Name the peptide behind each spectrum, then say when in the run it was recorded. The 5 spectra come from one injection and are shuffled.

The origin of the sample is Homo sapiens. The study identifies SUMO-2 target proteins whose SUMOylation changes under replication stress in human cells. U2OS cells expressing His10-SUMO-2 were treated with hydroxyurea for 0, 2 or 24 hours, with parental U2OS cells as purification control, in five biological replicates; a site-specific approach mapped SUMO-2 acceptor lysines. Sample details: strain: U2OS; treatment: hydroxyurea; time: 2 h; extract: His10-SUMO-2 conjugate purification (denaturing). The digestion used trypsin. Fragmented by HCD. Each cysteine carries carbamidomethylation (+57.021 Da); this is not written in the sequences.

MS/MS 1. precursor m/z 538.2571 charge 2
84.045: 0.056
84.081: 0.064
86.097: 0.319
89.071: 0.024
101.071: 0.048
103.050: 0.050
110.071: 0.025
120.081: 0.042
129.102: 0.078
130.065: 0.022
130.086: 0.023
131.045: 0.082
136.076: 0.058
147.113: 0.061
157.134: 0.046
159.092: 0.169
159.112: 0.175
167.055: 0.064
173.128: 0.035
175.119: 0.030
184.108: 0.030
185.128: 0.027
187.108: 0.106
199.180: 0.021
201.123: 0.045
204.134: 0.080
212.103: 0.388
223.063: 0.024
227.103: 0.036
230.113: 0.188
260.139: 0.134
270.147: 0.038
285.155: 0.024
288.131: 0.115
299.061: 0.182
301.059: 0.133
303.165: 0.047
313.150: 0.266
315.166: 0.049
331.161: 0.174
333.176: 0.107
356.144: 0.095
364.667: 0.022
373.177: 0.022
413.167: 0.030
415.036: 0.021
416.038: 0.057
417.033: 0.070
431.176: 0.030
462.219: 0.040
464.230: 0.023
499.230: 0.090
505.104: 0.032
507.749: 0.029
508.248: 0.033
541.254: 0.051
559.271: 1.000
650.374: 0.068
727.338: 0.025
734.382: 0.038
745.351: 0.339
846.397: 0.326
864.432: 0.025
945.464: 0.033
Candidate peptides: {"[+43.0058]-SVTWPEEGK": 0.99}
Fragment assignments: immonium E-H2O (84.045), immonium K-NH3 (84.081), a1 (103.050), y1-H2O (129.102), y1-NH3 (130.086), b1 (131.045), y1 (147.113), immonium W (159.092), int VT-CO (173.128), y2-NH3 (187.108), int VT (201.123), y2 (204.134), b2-H2O (212.103), int PE (227.103), b2 (230.113), a3 (303.165), b3-H2O (313.150), y3-H2O (315.166), b3 (331.161), y3 (333.176), int PEE (356.144), y6-NH3++ (364.667), y6++ (373.177), int PEEG (413.167), y4 (462.219), y8-H2O++ (464.230), b4-H2O (499.230), y5 (559.271), y6-H2O (727.338), y6 (745.351), y7 (846.397), y8 (945.464)
RT: 55.0 min

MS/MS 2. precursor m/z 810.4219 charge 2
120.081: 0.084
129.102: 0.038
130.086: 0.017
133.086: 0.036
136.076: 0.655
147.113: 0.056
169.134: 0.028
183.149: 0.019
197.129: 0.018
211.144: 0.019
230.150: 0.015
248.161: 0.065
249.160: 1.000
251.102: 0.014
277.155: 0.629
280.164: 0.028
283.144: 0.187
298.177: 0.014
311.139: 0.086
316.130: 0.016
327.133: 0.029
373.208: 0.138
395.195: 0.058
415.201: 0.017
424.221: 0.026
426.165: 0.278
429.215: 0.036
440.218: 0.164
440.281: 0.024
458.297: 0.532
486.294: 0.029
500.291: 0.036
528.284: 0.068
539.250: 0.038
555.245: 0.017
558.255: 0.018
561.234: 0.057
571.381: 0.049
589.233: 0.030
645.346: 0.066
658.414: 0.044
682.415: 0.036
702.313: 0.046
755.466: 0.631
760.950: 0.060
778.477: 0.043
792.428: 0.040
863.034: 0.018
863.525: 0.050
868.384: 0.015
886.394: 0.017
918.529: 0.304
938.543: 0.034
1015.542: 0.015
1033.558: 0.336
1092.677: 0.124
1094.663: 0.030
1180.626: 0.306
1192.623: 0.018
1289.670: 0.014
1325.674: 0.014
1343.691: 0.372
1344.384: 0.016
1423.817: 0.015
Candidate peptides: {"YIYFDYPSLPLTK": 0.99}
Fragment assignments: immonium F (120.081), y1-H2O (129.102), y1-NH3 (130.086), immonium Y (136.076), y1 (147.113), int LP-CO (183.149), int LP (211.144), y2-H2O (230.150), y2 (248.161), a2 (249.160), b2 (277.155), int PSL-H2O (280.164), int YF-CO (283.144), int PSL (298.177), int YF (311.139), int IYF (424.221), int YFD (426.165), b3 (440.218), y4 (458.297), int IYFD (539.250), y5 (571.381), int YFDY (589.233), y6 (658.414), b5 (702.313), y7 (755.466), y8 (918.529), y9-H2O (1015.542), y9 (1033.558), y10 (1180.626), y11-H2O (1325.674), y11 (1343.691)
RT: 102.3 min

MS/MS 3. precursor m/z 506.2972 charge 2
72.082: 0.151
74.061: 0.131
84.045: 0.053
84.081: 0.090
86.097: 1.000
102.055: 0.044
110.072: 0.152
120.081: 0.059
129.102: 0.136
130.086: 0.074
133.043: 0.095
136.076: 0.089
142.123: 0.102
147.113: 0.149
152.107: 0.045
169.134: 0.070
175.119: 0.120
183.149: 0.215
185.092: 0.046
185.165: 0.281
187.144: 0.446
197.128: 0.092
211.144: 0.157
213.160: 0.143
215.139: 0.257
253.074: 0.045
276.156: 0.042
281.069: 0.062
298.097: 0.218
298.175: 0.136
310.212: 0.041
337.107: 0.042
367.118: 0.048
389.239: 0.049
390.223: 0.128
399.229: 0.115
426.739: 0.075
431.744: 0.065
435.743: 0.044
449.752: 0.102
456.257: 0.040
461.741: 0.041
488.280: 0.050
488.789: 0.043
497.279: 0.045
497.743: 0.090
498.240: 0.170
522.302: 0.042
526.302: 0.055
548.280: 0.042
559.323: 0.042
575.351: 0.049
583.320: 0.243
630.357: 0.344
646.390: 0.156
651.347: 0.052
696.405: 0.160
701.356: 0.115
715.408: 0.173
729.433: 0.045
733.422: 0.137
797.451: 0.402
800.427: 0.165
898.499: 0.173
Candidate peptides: {"LTTLGHLEK": 0.99}
Fragment assignments: immonium T (74.061), immonium E-H2O (84.045), immonium K-NH3 (84.081), immonium L/I (86.097), immonium E (102.055), immonium H (110.072), y1-H2O (129.102), y1-NH3 (130.086), y1 (147.113), a2 (187.144), b2-H2O (197.128), b2 (215.139), y2 (276.156), b3-H2O (298.175), y3 (389.239), y7-H2O++ (390.223), y7++ (399.229), y8++ (449.752), y4 (526.302), y5 (583.320), y6 (696.405), y7 (797.451), y8 (898.499)
RT: 28.3 min

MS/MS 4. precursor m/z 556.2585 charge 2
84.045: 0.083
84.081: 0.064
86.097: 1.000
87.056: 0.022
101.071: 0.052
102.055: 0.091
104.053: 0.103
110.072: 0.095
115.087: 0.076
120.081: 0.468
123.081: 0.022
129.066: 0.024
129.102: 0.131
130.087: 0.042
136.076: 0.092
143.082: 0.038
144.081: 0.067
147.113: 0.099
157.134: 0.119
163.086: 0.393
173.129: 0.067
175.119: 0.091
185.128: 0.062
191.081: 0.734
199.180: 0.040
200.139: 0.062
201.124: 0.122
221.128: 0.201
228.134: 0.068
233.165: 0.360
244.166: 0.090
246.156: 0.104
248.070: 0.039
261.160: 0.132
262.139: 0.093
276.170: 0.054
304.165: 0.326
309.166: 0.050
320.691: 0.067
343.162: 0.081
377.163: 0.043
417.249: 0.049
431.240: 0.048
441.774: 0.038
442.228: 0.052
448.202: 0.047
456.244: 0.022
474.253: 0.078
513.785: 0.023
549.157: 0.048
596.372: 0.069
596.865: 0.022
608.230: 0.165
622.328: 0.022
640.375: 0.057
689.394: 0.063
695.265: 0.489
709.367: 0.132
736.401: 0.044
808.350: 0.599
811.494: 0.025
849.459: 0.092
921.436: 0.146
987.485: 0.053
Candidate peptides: {"[+43.0058]-FILSCADDK": 0.99}
Fragment assignments: immonium K-NH3 (84.081), immonium L/I (86.097), immonium F (120.081), y1-H2O (129.102), y1-NH3 (130.087), y1 (147.113), a1 (163.086), int LS-CO (173.129), b1 (191.081), int LS (201.124), int SC (248.070), y2 (262.139), a2 (276.170), b2 (304.165), y3 (377.163), b3 (417.249), y4 (448.202), y5 (608.230), y6 (695.265), y7 (808.350), y8 (921.436)
RT: 82.2 min

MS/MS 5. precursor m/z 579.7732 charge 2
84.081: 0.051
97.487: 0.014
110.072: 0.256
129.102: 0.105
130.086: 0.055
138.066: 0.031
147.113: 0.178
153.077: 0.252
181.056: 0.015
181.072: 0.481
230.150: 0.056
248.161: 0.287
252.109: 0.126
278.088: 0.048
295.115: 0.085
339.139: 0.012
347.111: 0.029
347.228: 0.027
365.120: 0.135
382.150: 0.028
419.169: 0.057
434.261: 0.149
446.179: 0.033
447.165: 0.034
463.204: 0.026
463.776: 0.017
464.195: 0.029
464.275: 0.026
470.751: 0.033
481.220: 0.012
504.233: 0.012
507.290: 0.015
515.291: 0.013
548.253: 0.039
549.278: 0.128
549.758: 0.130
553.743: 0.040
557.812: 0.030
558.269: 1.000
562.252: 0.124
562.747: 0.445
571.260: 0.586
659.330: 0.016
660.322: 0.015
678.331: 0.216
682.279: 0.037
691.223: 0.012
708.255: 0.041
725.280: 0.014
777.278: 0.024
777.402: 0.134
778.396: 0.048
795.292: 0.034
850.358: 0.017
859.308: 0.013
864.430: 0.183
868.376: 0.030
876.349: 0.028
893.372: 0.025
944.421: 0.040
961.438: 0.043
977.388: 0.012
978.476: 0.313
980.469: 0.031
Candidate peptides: {"[+43.0058]-HNSVEDSVTK": 0.99}
Fragment assignments: immonium K-NH3 (84.081), immonium H (110.072), y1-H2O (129.102), y1-NH3 (130.086), y1 (147.113), a1 (153.077), b1 (181.072), y2-H2O (230.150), y2 (248.161), b2-NH3 (278.088), b2 (295.115), y3 (347.228), b3-NH3 (365.120), b3 (382.150), y4 (434.261), b4-H2O (463.204), b4-NH3 (464.195), b4 (481.220), p-NH3++ (571.260), y6-H2O (660.322), y6 (678.331), b6-NH3 (708.255), b6 (725.280), y7 (777.402), b7-NH3 (795.292), y8 (864.430), b8-H2O (893.372), y9-NH3 (961.438), y9 (978.476)
RT: 17.4 min